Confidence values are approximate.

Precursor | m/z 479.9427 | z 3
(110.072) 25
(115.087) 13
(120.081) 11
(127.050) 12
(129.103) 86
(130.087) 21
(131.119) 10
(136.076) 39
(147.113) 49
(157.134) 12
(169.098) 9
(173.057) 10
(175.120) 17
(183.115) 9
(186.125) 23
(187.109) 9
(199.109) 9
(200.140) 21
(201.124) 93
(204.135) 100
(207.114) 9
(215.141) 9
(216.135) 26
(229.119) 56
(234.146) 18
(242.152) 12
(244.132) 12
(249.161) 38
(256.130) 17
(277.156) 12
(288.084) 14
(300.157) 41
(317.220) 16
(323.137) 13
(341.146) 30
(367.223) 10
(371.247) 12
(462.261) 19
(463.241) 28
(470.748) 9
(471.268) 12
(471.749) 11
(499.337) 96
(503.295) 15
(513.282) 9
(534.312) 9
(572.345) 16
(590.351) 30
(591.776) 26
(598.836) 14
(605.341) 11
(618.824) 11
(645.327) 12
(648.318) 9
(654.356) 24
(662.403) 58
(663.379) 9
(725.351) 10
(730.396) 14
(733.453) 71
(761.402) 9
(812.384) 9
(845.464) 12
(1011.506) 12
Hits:
* IQEIVDKVAASHK [fair, 65%]
* SIEKSKVYWAVK [speculative, 10%]
* anything else [speculative, 25%]
More than one peptide fits the precursor and some of the fragments.
Labelled peaks (first sequence): 110.072 imm. H, 129.103 y1-H2O, 130.087 y1-NH3, 147.113 y1, 242.152 b2, 513.282 y5, 534.312 b10^2+, 598.836 y11^2+, 654.356 y12-NH3^2+

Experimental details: Species in the dataset: Nitratidesulfovibrio vulgaris str. Hildenborough and Methanococcus maripaludis S2. Sample conditions: material: whole cells; medium: CCMA medium, anaerobic, 37 °C; time: stationary phase. The protein sample was treated with trypsin for digestion. Spectra from Orbitrap Exploris 480, fragmentation method HCD.